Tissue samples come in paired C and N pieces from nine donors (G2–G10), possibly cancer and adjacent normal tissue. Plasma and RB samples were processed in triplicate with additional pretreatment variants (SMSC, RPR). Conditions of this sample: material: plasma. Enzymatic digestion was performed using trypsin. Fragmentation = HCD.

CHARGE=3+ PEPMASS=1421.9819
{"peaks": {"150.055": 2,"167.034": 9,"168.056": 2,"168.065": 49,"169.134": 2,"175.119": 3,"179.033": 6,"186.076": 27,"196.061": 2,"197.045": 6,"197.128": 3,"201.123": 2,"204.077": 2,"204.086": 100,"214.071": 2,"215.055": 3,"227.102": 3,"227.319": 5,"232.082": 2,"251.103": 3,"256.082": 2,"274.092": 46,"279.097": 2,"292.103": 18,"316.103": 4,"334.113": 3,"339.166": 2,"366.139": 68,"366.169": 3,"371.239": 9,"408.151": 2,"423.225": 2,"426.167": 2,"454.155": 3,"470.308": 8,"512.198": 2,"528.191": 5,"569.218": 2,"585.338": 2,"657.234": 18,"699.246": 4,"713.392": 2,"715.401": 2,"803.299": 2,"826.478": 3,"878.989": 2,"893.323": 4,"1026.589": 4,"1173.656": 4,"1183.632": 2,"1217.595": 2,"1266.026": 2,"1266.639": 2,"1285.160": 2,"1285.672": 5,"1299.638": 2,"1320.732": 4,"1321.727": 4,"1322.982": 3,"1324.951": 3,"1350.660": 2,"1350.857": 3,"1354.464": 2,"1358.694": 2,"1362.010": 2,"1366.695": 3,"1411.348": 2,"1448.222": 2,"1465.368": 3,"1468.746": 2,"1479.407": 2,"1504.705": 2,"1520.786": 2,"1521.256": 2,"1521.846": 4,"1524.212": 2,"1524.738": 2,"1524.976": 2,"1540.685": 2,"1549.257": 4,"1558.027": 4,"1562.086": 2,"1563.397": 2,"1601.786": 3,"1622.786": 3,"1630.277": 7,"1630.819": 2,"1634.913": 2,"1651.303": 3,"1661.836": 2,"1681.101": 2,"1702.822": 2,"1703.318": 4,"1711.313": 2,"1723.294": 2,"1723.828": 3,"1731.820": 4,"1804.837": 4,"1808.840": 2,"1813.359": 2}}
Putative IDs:
1. VSN[+2100.7615]QTLSLFFTVLQDVPVR, highly likely
Mods: an N-glycan of composition HexNAc5Hex4Fuc1NeuAc1 on N3; Molecular formula: C180H291N31O86; Calculated monoisotopic mass: 4262.9350 Da; Precursor mass error: -2.6 ppm; Share of listed intensity explained: 66%; Backbone bonds with an ion: 9 of 18; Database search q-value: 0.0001
Interpreted peaks:
  168.065 HexNAc-2H2O oxonium
  169.134 internal VP-CO
  175.119 y1+
  186.076 HexNAc-H2O oxonium
  197.128 internal VP
  201.123 internal LS
  204.086 HexNAc oxonium
  274.092 NeuAc-H2O oxonium
  292.103 NeuAc oxonium
  366.139 HexHexNAc oxonium
  371.239 y3+
  470.308 y4+
  512.198 HexHexNAcFuc oxonium
  528.191 Hex2HexNAc oxonium
  585.338 y5+
  657.234 HexHexNAcNeuAc oxonium
  713.392 y6+
  826.478 y7+
  1026.589 y9+
  1173.656 y10+
  1183.632 Y1++
  1285.160 Y2++
  1285.672 Y2++ 13C
  1320.732 y11+
  1321.727 y11+ 13C